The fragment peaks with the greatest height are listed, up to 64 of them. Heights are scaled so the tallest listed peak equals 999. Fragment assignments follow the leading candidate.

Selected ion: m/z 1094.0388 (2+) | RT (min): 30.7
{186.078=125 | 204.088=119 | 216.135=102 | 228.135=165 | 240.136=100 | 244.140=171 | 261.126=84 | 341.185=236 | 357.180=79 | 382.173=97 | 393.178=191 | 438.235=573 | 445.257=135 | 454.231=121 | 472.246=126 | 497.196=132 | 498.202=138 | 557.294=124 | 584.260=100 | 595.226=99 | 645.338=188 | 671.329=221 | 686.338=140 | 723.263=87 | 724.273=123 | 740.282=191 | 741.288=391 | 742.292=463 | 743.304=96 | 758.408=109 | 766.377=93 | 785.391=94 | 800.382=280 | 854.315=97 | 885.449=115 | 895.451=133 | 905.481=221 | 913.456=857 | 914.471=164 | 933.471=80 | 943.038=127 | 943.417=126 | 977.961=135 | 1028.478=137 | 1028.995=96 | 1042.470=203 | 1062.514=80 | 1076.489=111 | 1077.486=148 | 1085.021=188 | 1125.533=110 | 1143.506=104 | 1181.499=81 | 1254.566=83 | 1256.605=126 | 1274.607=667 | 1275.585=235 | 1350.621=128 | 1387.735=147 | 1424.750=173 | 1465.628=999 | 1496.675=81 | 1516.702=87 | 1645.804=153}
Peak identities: 228.135 b3; 357.180 b4; 584.260 internal-PDENK; 671.329 b7; 800.382 b8; 895.451 b9-H2O; 913.456 b9; 933.471 y8; 977.961 b18 2+; 1028.478 b19 2+; 1062.514 y9; 1085.021 precursor-H2O 2+; 1125.533 b11; 1254.566 b12; 1256.605 y11-H2O; 1274.607 y11; 1350.621 b13-H2O; 1516.702 y13; 1645.804 y14
Putative IDs:
1. GAVEGKEELPDENKSLEETL [very strong, 99%]
Mods: none | Chemical formula: C92H151N23O38 | Mass error: +1.8 ppm | Share of listed intensity explained: 33% | Bond coverage: 10 of 19 | Residues whose order the peaks leave open: G1-V3, G5-K6, P10-D11, N13-E18

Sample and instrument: The sample analysed here came from Homo sapiens. Experimental condition: material: blood serum; clinical group: healthy; extract: endogenous peptides (below 10 kDa ultrafiltrate, C18 desalted). Protease digestion: not performed. Spectrometer: Q Exactive HF.